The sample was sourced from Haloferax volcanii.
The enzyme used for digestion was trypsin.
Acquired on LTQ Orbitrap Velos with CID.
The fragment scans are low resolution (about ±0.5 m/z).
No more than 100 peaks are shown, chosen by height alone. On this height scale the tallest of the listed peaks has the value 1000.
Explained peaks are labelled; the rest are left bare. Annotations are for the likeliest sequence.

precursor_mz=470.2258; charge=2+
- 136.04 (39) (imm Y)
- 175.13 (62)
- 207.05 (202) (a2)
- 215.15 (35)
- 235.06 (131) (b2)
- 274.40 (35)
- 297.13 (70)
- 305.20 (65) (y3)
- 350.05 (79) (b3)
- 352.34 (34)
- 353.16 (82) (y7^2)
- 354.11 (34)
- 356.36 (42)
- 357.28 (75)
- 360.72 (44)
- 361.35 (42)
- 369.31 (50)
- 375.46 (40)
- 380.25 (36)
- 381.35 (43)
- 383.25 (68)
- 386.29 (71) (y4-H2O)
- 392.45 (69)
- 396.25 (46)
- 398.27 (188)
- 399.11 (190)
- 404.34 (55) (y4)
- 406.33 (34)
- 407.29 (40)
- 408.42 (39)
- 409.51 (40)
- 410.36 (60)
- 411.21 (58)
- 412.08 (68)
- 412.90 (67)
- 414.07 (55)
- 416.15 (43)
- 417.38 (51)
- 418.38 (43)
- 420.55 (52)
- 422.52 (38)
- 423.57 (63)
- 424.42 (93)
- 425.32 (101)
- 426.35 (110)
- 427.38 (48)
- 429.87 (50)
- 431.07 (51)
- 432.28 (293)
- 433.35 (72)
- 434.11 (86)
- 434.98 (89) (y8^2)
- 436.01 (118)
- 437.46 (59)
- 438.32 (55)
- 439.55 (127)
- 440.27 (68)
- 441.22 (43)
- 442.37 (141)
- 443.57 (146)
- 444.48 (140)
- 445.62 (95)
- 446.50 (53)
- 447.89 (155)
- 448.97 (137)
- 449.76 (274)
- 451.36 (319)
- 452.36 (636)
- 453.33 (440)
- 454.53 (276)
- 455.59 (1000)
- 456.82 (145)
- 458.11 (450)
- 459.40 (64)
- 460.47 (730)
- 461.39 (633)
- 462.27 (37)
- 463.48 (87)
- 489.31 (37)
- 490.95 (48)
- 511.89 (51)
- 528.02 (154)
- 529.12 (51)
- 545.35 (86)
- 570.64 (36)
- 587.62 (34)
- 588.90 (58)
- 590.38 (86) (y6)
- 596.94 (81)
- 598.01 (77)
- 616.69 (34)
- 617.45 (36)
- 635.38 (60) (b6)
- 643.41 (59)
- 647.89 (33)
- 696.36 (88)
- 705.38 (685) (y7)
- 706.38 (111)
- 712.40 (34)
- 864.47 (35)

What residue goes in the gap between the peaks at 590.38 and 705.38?
Between the peaks lies a gap of 115.00, matching aspartate (D), for which the residue mass is 115.03.

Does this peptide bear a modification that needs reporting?
None.

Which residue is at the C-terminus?
Residue: lysine (K).

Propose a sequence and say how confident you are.
AYDEGVASK (near certain, 99%)

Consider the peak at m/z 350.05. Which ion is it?
The peak at m/z 350.05 is the ion b3, which here means the first 3 residues (AYD), charge 1+.

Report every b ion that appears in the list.
b2, b3 and b6.

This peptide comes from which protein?
3-hydroxybutyryl-CoA dehydrogenase (FQA18_13240, A0A6C0UTK0), residues 207 to 215 (not unique: other genes encoding it, 1).